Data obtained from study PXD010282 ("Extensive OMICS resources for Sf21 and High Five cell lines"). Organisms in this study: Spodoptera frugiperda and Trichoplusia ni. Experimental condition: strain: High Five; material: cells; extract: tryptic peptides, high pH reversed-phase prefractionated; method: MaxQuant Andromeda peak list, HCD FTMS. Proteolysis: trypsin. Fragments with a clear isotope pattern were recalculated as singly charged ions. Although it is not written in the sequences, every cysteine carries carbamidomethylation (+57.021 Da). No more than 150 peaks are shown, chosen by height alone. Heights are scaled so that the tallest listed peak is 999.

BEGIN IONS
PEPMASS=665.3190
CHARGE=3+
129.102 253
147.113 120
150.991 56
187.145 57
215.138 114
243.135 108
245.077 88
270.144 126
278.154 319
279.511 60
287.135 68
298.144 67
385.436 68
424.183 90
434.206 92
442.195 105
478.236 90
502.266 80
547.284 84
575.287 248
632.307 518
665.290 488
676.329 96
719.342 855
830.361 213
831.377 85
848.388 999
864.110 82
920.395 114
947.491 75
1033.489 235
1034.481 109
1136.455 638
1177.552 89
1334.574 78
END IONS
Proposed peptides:
  ITGQFIEDEIESGPAEMK | 99%
Modified residues: none; Elemental formula: C86H136N20O32S; Calculated monoisotopic mass: 1992.9350 Da; Mass error: +0.1 ppm; Observed mass: 1992.935 Da
Interpreted peaks: 147.113 [y1], 278.154 [y2], 478.236 [y4], 575.287 [y5], 632.307 [y6], 719.342 [y7], 848.388 [y8], 1334.574 [y12], 215.138 [b2], 547.284 [b5], 1033.489 [b9], 129.102 [y1-H2O], 830.361 [y8-H2O], 187.145 [a2], 243.135 [internal IE], 245.077 [internal ED], 287.135 [internal TGQ], 434.206 [internal TGQF]